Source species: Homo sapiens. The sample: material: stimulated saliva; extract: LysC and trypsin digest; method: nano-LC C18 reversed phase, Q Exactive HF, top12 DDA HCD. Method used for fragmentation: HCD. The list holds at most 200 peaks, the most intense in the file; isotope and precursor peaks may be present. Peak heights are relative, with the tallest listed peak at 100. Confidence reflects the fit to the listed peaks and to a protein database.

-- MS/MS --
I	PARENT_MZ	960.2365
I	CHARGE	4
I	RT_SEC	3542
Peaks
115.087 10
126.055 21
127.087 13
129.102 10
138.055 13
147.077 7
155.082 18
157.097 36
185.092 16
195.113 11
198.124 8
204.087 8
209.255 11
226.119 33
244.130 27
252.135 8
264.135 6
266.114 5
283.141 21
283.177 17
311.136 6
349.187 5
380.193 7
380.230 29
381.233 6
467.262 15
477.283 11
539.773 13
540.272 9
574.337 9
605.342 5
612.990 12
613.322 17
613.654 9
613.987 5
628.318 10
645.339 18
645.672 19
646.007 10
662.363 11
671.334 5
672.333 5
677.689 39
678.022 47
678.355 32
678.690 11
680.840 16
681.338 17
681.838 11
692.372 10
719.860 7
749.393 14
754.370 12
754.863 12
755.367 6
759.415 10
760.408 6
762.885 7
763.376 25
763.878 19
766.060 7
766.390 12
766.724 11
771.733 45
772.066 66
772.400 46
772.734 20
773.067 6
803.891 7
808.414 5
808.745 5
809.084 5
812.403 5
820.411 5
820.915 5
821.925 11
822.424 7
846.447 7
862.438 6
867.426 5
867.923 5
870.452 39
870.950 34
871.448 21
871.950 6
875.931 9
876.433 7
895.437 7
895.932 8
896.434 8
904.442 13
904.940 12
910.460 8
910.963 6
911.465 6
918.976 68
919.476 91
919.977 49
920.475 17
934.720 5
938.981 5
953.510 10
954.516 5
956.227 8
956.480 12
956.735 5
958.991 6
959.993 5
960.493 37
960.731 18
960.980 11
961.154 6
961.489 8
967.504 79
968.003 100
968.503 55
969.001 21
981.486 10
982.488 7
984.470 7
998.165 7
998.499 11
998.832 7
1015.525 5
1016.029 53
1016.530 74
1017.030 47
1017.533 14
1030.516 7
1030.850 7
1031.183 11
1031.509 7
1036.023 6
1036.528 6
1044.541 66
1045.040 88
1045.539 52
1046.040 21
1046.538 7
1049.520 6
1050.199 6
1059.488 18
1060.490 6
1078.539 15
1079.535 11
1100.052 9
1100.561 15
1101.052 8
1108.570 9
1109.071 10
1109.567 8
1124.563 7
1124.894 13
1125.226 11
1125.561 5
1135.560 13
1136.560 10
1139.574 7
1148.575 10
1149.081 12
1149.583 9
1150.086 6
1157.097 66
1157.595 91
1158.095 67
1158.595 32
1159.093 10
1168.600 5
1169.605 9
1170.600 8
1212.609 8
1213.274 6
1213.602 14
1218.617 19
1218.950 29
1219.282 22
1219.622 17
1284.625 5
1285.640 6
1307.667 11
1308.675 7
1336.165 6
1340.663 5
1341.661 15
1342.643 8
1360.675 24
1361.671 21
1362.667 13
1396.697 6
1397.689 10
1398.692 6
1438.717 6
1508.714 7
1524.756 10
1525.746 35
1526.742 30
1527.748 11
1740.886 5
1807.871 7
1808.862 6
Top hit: SPPGKPQGPPPQGGNQ[+0.9840]PQGPPPPPGKPQGPPQQGGNRPQ
Assignment confidence: low, 55%
Competing matches: SPPGKPQGPPPQGGN[+0.9840]QPQGPPPPPGKPQGPPQQGGNRPQ, very low, 30%; SPPGKPQGPPPQ[+0.9840]GGNQPQGPPPPPGKPQGPPQQGGNRPQ, very low, 15%
The peaks do not settle the modification site.
Fragment matches (top candidate): y1 +Q = 147.08, y2 +P = 244.13, y6 = 628.32, y9 +PQQ = 981.49, y10 +P = 1078.54, y10^2 = 539.77, y11 +G = 1135.56, y13 +PQ = 1360.68, y13^2 = 680.84, y16^2 +PGK = 821.93, y17^2 +P = 870.45, y18^2 +P = 918.98, y18^3 = 612.99, y19^2 +P = 967.50, y19^3 = 645.34, y20^2 +P = 1016.03, y20^3 = 677.69, y21^2 +G = 1044.54, y22^2 +Q = 1108.57, y23^2 +P = 1157.10, y23^3 = 771.73, y30^3 = 998.17, y31^3 +P = 1030.52, y32^3 +G = 1049.52, y34^3 +PQ = 1124.56, y37^3 +PGK = 1218.62, b2 +SP = 185.09, b5 +PGK = 467.26, b7 +PQ = 692.37, b8 +G = 749.39, b9 +P = 846.45, b13^2 = 613.32, b15 +GN = 1396.70, b16 +Q[+0.9840] = 1525.75, b16^2 = 763.38, b18^2 +PQ = 875.93, b19 +G = 1807.87, b19^2 = 904.44, y2-H2O = 226.12, y18-NH3^2 = 910.46, y21-NH3^2 = 1036.02, y22-NH3^2 = 1100.05, y23-NH3^2 = 1148.58, b3-H2O = 264.14, b16-NH3 = 1508.71, b16-H2O^2 = 754.37, b19-H2O^2 = 895.44, a2 = 157.10, int(PG-CO) = 127.09, int(PG) = 155.08, int(PP) = 195.11, int(PPG) = 252.14, int(PQG) = 283.14, int(PGK) = 283.18, int(GPPP) = 349.19, int(PQGP) = 380.19, int(PPGK) = 380.23, int(PPGKP) = 477.28, int(PPPPGK) = 574.34, int(PPGKPQ) = 605.34, int(PPGK)+i = 381.23, y10^2+i = 540.27, y19^3+i = 645.67, y19^3+2i = 646.01, y20^3+i = 678.02, y20^3+2i = 678.36, y20^3+3i = 678.69, y13^2+i = 681.34, y13^2+2i = 681.84, b16^2+i = 763.88, y23^3+i = 772.07, y23^3+2i = 772.40, y23^3+3i = 772.73, y16^2+i = 822.42, y17^2+i = 870.95, y17^2+2i = 871.45, y17^2+3i = 871.95, b18^2+i = 876.43, b19-H2O^2+i = 895.93, b19-H2O^2+2i = 896.43, b19^2+i = 904.94, y18-NH3^2+i = 910.96, y18-NH3^2+2i = 911.47, y18^2+i = 919.48, y18^2+2i = 919.98, y18^2+3i = 920.48, y19^2+i = 968.00, y19^2+2i = 968.50, y19^2+3i = 969.00, y9+i = 982.49, y30^3+i = 998.50, y30^3+2i = 998.83, y20^2+i = 1016.53, y20^2+2i = 1017.03, y20^2+3i = 1017.53, y31^3+i = 1030.85, y31^3+2i = 1031.18, y31^3+3i = 1031.51, y21-NH3^2+i = 1036.53, y21^2+i = 1045.04, y21^2+2i = 1045.54, y21^2+3i = 1046.04, y10+i = 1079.54, y22-NH3^2+i = 1100.56, y22^2+i = 1109.07, y22^2+2i = 1109.57, y34^3+i = 1124.89, y34^3+2i = 1125.23, y34^3+3i = 1125.56, y11+i = 1136.56, y23-NH3^2+i = 1149.08, y23-NH3^2+2i = 1149.58, y23-NH3^2+3i = 1150.09, y23^2+i = 1157.60, y23^2+2i = 1158.10, y23^2+3i = 1158.60, y37^3+i = 1218.95, y37^3+2i = 1219.28, y37^3+3i = 1219.62, y13+i = 1361.67, y13+2i = 1362.67, b15+i = 1397.69, b15+2i = 1398.69, b16+i = 1526.74, b16+2i = 1527.75, b19+i = 1808.86